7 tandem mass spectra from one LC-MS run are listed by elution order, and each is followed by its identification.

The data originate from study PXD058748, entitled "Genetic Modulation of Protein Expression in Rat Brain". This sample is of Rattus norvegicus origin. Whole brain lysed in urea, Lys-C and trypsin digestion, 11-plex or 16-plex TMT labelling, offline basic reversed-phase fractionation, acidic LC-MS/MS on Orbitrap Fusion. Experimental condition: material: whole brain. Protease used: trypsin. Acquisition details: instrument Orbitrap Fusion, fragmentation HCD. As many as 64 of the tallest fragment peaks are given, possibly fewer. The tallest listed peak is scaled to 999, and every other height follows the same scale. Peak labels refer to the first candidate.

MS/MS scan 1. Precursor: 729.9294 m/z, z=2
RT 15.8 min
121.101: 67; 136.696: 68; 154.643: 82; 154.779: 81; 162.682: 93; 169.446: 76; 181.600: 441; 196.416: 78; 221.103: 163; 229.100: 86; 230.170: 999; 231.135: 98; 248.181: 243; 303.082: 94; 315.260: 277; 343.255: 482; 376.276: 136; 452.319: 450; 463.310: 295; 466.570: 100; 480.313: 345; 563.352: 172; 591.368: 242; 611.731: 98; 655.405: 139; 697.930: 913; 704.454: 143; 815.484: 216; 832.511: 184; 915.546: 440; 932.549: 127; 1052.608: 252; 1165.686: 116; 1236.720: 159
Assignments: 230.170 cleaved tag; 315.260 a1; 343.255 b1; 376.276 y1; 452.319 a2; 463.310 y2; 480.313 b2; 563.352 b3-CH4SO; 591.368 y3; 697.930 parent-CH4SO^2; 704.454 y4; 815.484 y5-NH3; 832.511 y5; 915.546 y6-CH4SO; 932.549 b6-CH4SO; 1052.608 y7-CH4SO
Assignment: [TMT6plex]-LHM[Oxidation]QLQSK[TMT6plex] 0.99
Molecular formula: C58[13C]8H113N15[15N]2O17S
Protein's organism: Rattus norvegicus
Precursor neutral mass: 1457.844 Da

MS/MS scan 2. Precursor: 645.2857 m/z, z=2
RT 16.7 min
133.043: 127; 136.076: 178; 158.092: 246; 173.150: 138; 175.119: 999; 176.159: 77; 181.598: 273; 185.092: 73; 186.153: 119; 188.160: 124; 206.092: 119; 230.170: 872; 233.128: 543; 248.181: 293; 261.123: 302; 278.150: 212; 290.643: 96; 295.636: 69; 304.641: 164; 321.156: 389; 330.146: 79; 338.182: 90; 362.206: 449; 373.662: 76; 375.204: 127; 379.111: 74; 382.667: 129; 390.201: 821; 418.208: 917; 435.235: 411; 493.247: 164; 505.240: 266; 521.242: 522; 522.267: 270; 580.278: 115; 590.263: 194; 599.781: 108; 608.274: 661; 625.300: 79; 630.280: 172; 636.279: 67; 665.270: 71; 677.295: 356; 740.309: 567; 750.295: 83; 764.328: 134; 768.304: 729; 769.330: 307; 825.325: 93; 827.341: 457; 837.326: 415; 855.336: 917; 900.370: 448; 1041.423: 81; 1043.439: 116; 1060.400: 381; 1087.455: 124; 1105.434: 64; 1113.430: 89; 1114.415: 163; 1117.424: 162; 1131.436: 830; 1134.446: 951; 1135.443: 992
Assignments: 133.043 immonium C(cam); 136.076 immonium Y; 158.092 y1-NH3; 175.119 y1; 185.092 SP internal; 230.170 cleaved tag; 233.128 PY-CO internal; 261.123 PY internal; 321.156 y2-NH3; 338.182 y2; 362.206 a1; 379.111 MSC[Carbamidomethyl] internal; 390.201 b1; 418.208 y3-NH3; 435.235 y3; 493.247 a2; 505.240 y4-NH3; 521.242 b2; 522.267 y4; 580.278 a3; 590.263 b3-H2O; 608.274 b3; 636.279 parent-H2O^2; 665.270 y5-NH3; 740.309 a4; 750.295 b4-H2O; 768.304 b4; 769.330 y6; 827.341 a5; 837.326 b5-H2O; 855.336 b5; 900.370 y7
Assignment: [TMT6plex]-C[Carbamidomethyl]MSC[Carbamidomethyl]SPYR 0.99
Molecular formula: C49[13C]4H85N14[15N]O16S3
Protein's organism: Rattus norvegicus
Precursor neutral mass: 1288.557 Da

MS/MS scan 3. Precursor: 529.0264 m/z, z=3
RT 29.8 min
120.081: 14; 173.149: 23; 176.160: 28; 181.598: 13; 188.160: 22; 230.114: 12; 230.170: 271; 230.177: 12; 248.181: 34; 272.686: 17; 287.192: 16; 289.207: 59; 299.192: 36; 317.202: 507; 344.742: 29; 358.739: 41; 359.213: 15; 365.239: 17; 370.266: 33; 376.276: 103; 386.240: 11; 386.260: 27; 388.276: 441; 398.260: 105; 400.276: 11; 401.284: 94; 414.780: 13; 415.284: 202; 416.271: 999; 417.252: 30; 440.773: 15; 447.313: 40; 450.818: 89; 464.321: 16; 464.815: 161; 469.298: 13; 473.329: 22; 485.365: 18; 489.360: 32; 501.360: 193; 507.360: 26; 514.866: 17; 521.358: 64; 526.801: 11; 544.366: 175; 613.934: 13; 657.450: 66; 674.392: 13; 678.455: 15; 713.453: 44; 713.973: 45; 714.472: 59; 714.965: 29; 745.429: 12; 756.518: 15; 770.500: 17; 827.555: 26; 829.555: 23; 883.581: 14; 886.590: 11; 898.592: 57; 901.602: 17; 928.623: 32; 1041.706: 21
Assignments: 230.170 cleaved tag; 272.686 y3^2; 358.739 b2^2; 359.213 b1; 376.276 y1; 415.284 b3^2; 447.313 y2; 464.815 b4^2; 521.358 b5^2; 544.366 y3; 613.934 y7^2; 657.450 y4; 756.518 y5; 829.555 b3; 928.623 b4; 1041.706 b5
Assignment: [TMT6plex]-EK[TMT6plex]LVLPAK[TMT6plex] 0.99
Molecular formula: C66[13C]12H136N13[15N]3O17
Protein's organism: Rattus norvegicus
Precursor neutral mass: 1584.057 Da

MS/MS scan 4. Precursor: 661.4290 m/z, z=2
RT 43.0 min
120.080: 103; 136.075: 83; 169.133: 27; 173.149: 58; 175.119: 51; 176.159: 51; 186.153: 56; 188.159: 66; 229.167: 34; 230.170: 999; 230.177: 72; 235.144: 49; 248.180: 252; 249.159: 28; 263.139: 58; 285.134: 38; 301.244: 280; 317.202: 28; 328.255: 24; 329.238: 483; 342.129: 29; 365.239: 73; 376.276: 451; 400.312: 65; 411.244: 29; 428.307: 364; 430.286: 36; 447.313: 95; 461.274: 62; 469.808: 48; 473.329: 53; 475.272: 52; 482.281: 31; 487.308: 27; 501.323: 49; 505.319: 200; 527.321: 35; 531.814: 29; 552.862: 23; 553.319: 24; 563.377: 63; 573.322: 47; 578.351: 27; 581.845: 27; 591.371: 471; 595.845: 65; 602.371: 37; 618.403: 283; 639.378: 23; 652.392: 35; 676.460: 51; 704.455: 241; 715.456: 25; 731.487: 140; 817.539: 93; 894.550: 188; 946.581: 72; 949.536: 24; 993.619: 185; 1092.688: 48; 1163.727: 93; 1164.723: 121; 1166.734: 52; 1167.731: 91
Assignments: 136.075 immonium Y; 230.170 cleaved tag; 235.144 VY-CO internal; 263.139 VY internal; 301.244 a1; 329.238 b1; 376.276 y1; 400.312 a2; 428.307 b2; 487.308 y2-H2O; 505.319 y2; 563.377 a3; 591.371 b3; 618.403 y3; 676.460 a4; 704.455 b4; 731.487 y4; 817.539 b5; 894.550 y5; 946.581 b6; 993.619 y6
Assignment: [TMT6plex]-VVYILEK[TMT6plex] 0.99
Molecular formula: C58[13C]8H110N10[15N]2O15
Precursor neutral mass: 1320.843 Da

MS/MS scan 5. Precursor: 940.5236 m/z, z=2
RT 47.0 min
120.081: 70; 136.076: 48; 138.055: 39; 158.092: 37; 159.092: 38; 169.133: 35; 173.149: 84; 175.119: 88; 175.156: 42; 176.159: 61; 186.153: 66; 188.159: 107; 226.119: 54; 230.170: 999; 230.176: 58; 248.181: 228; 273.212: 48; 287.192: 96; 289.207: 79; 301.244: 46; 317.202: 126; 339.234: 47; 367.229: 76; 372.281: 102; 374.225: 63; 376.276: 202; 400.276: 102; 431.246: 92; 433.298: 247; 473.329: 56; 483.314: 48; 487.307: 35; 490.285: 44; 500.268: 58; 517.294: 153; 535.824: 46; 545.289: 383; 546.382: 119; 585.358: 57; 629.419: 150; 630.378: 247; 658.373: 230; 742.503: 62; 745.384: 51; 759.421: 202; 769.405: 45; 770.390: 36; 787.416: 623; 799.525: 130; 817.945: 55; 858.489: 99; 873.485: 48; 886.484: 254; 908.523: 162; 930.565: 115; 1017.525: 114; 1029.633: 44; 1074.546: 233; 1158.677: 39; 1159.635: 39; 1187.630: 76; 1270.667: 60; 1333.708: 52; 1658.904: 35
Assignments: 230.170 cleaved tag; 289.207 a1; 317.202 b1; 374.225 b2; 376.276 y1; 431.246 b3; 433.298 y2; 517.294 a4; 545.289 b4; 546.382 y3; 629.419 y4-CH4SO; 630.378 a5; 658.373 b5; 742.503 y5-CH4SO; 759.421 a6; 769.405 b6-H2O; 770.390 b6-NH3; 787.416 b6; 799.525 y6-CH4SO; 858.489 a7; 886.484 b7; 908.523 parent-CH4SO^2; 930.565 y7-CH4SO; 1017.525 b8; 1029.633 y8-CH4SO; 1074.546 b9; 1158.677 y9-CH4SO; 1159.635 a10; 1187.630 b10; 1270.667 b11-CH4SO
Assignment: [TMT6plex]-SGGNLEVMGLM[Oxidation]LGK[TMT6plex] 0.99
Molecular formula: C75[13C]8H144N18[15N]2O24S2
Protein's organism: Rattus norvegicus
Precursor neutral mass: 1879.033 Da

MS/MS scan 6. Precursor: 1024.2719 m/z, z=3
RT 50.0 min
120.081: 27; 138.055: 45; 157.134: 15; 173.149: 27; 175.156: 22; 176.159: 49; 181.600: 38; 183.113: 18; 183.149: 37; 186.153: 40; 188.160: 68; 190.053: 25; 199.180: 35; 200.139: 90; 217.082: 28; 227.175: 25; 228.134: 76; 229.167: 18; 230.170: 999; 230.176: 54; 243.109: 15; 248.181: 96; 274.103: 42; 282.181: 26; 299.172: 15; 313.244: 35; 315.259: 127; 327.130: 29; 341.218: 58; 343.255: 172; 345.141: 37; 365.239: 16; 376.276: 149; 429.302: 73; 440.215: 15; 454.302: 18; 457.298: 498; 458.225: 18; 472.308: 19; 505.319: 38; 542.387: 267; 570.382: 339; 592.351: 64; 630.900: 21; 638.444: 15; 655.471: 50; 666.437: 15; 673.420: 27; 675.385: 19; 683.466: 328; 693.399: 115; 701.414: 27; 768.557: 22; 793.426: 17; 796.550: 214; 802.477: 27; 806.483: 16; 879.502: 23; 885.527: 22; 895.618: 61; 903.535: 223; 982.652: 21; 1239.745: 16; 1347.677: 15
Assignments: 199.180 II-CO internal; 200.139 NI-CO internal; 217.082 SE internal; 227.175 II internal; 228.134 NI internal; 230.170 cleaved tag; 243.109 QN internal; 274.103 SEG internal; 315.259 a1; 327.130 DTQ-H2O internal; 341.218 NII internal; 343.255 b1; 345.141 DTQ internal; 376.276 y1; 429.302 a2; 454.302 NIII internal; 457.298 b2; 458.225 IDTQ internal; 472.308 NK[TMT6plex] internal; 505.319 y2; 542.387 a3; 570.382 b3; 592.351 y3; 630.900 y7^2; 655.471 a4; 666.437 b4-NH3; 675.385 y4-H2O; 683.466 b4; 693.399 y4; 701.414 TQNK[TMT6plex] internal; 768.557 a5; 796.550 b5; 802.477 y10^2; 806.483 y5; 885.527 y6-H2O; 895.618 b6; 903.535 y6; 982.652 b7; 1239.745 b10
Assignment: [TMT6plex]-LNIIIVSEGAIDTQNK[TMT6plex]PITSEK[TMT6plex] 0.99
Molecular formula: C128[13C]12H239N30[15N]3O42
Protein's organism: Rattus norvegicus
Precursor neutral mass: 3069.794 Da

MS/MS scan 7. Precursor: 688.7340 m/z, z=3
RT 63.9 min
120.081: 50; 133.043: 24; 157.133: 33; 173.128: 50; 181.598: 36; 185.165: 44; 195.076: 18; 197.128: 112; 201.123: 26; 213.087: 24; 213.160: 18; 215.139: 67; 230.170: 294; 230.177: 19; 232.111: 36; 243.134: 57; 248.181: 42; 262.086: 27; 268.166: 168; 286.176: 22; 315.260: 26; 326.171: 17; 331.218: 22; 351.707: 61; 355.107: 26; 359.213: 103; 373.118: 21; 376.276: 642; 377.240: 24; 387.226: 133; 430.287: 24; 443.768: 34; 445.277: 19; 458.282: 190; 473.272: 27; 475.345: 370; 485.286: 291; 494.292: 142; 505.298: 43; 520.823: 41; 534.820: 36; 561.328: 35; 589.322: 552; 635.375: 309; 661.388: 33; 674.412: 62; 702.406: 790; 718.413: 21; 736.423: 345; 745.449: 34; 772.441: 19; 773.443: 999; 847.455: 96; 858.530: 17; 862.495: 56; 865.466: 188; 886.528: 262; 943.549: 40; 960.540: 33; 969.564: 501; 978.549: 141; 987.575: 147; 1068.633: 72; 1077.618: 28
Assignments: 133.043 immonium C(cam); 173.128 TV-CO internal; 185.165 VL-CO internal; 197.128 LT-H2O internal; 201.123 TV internal; 213.160 VL internal; 215.139 LT internal; 230.170 cleaved tag; 243.134 LE internal; 262.086 TC[Carbamidomethyl] internal; 268.166 ALT-H2O internal; 286.176 ALT internal; 331.218 a1; 359.213 b1; 376.276 y1; 430.287 a2; 458.282 b2; 475.345 y2; 561.328 a3; 589.322 b3; 635.375 y3; 674.412 a4; 702.406 b4; 718.413 y4-H2O; 736.423 y4; 745.449 a5; 773.443 b5; 847.455 y5-H2O; 858.530 a6; 865.466 y5; 886.528 b6; 960.540 y6-H2O; 969.564 b7-H2O; 978.549 y6; 987.575 b7; 1068.633 b8-H2O; 1077.618 y7
Assignment: [TMT6plex]-EVMLALTVLETC[Carbamidomethyl]VK[TMT6plex] 0.99
Molecular formula: C86[13C]8H164N18[15N]2O26S2
Precursor neutral mass: 2063.180 Da